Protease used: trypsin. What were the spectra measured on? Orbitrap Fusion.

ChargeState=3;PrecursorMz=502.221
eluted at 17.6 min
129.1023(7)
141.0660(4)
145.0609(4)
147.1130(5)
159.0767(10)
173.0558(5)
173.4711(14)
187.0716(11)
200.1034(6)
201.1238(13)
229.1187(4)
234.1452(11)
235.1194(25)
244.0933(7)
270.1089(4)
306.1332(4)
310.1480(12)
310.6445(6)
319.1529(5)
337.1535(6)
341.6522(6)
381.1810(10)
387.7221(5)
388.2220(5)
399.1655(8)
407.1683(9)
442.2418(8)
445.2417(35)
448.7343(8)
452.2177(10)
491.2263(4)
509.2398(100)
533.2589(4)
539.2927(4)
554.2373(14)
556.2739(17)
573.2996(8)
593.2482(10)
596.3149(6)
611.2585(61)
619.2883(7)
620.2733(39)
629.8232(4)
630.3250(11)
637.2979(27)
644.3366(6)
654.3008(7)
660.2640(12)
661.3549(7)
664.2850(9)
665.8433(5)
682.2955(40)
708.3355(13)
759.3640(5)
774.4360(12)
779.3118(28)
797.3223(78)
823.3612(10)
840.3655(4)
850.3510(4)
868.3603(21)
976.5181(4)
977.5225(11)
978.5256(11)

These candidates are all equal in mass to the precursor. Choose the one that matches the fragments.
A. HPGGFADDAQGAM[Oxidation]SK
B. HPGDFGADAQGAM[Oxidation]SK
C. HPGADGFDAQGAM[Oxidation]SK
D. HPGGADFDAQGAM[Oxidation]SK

Candidate B.

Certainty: 0.99
Peak identities:
y5: 509.2398
b8: 797.3223
b6: 611.2585
b7: 682.2955
y6-17: 620.2733
y5-64: 445.2417
b8-18: 779.3118
y6: 637.2979
b2: 235.1194
b9: 868.3603
b5: 554.2373
y7: 708.3355
y6-18^2: 310.1480
internal AD: 187.0716
y2: 234.1452
internal AD-28: 159.0767
b6-18: 593.2482
y3: 381.1810
y8: 823.3612
y4: 452.2177
b4: 407.1683
b7-18: 664.2850
b8^2: 399.1655
y6-64: 573.2996
y6-18: 619.2883
y1-18: 129.1023
internal GAD: 244.0933
a7: 654.3008
y7-64: 644.3366
b7^2: 341.6522
internal AQ: 200.1034
internal GD: 173.0558
y4-64: 388.2220
y8-64: 759.3640
y1: 147.1130
y6^2: 319.1529
internal PGD: 270.1089
b9-18: 850.3510
b6^2: 306.1332
a9: 840.3655
internal GD-28: 145.0609
y5-18: 491.2263